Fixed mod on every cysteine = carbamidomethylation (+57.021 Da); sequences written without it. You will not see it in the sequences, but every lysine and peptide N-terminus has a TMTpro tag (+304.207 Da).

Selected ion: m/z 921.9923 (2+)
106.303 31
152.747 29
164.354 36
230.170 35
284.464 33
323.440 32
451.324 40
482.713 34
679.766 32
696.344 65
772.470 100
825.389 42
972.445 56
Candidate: MMEEFVPHSK (confidence 99%)
Elemental formula: C70[13C]14H133N15[15N]4O22S2
Intensity explained: 44%
Cleavages seen: 4 of 9
Species: Mus musculus
Neutral mass: 1841.970 Da
Assignments: 451.32 = y1 | 696.34 = b3 | 772.47 = y4 | 825.39 = b4

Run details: The sample was sourced from Mus musculus. Recorded for this sample: material: medial prefrontal cortex. Digestion enzyme: trypsin. Analysis was carried out on Orbitrap Fusion Lumos.